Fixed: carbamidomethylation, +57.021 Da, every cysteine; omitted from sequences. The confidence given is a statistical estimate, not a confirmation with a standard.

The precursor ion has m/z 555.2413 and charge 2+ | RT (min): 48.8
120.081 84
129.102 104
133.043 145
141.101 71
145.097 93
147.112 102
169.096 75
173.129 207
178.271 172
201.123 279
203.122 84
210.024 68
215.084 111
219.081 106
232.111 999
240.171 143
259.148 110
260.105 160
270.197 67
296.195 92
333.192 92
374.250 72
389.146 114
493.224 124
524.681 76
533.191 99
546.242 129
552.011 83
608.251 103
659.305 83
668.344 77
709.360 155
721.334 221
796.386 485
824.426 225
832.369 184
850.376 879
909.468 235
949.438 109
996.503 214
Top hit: CVELDCWK 99%
Mods: only the fixed ones
Calculated mass: 1108.4682 Da
Mass error: -0.1 ppm
Neutral mass: 1108.468 Da
Annotation: [(147.112, "y1"), (333.192, "y2"), (493.224, "y3"), (608.251, "y4"), (721.334, "y5"), (850.376, "y6"), (949.438, "y7"), (260.105, "b2"), (389.146, "b3"), (129.102, "y1-H2O"), (832.369, "y6-H2O"), (133.043, "a1"), (232.111, "a2"), (546.242, "parent-H2O 2+")]

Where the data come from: Organism of origin: Mus musculus. The sample: material: brain; time: adult; extract: 80S ribosome (monosome) proteins. Digestion: trypsin. Acquisition: HCD on Orbitrap Fusion Lumos.